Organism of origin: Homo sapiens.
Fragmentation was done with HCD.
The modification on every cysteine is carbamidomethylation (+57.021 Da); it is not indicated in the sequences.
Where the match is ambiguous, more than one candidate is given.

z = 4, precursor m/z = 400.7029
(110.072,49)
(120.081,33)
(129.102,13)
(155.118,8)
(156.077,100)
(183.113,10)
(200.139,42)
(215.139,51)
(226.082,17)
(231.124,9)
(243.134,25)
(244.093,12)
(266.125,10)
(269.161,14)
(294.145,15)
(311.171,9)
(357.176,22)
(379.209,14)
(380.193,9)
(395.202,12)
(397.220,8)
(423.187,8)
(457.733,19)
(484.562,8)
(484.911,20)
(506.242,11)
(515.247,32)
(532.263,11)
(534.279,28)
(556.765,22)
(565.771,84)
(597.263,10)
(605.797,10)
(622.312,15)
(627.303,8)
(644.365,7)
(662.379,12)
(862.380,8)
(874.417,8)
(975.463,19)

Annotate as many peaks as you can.
y1 156.077, y2 269.161, y3 397.220, y4 534.279, y5 662.379, y7^2 457.733, y8^2 515.247, y9^2 565.771, y10^2 622.312, b2 243.134, b3 357.176, y3-H2O 379.209, y3-NH3 380.193, y8-H2O^2 506.242, y9-H2O^2 556.765, a2 215.139, EN-H2O internal 226.082, EN internal 244.093, HQ internal 266.125, H immonium 110.072

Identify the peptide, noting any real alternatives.
LENITDDHKHQIH
Probability correct: 99%

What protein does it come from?
Interferon-induced protein with tetratricopeptide repeats 5 (IFIT5, Q13325), residues 367 to 379.

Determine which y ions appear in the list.
y1, y2, y3, y4, y5, y7, y8, y9 and y10.